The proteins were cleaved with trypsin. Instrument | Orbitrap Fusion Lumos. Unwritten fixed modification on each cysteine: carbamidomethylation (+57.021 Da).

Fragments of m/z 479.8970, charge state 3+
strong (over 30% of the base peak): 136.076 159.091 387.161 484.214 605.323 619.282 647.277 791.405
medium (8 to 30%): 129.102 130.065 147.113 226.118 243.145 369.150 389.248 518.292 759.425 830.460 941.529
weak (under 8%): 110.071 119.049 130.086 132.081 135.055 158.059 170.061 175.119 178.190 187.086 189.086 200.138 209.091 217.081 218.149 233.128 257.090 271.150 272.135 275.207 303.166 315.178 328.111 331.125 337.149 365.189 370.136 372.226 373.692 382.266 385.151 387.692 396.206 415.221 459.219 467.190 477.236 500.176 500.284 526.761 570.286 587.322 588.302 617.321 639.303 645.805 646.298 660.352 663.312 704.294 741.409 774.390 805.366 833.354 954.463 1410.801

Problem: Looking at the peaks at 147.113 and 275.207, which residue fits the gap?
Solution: A gap of 128.094 fits lysine (K), residue mass 128.095.

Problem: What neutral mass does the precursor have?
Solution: Subtract 1.00728 from the m/z and multiply the result by 3: 1436.669 Da.

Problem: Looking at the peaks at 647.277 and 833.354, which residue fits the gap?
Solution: The observed gap, 186.077, agrees with the residue mass of tryptophan (W), 186.079.

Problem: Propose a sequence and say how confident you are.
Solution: RDDPYWSENKK (99%)

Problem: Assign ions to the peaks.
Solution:
b3	387.161
W immonium	159.091
b5	647.277
b4	484.214
y5	605.323
Y immonium	136.076
y6	791.405
a5	619.282
y1-H2O	129.102
y3	389.248
int. NK	243.145
b3-H2O	369.150
y1	147.113
y4	518.292
b2	272.135
y5-NH3	588.302
y2	275.207
y7	954.463
int. SE	217.081
int. SEN	331.125
y1-NH3	130.086
b6	833.354
y5 2+	303.166
y6 2+	396.206
y6-NH3 2+	387.692
int. SENK	459.219
int. SE-CO	189.086
b3-NH3	370.136
b4-NH3	467.190
a6	805.366
y3-NH3	372.226
y4-H2O	500.284
int. DDP	328.111

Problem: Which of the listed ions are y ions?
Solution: y1, y2, y3, y4, y5, y6 and y7.

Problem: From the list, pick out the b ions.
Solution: b2, b3, b4, b5 and b6.

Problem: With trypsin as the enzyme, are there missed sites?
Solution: 2 altogether: after R1 and K10.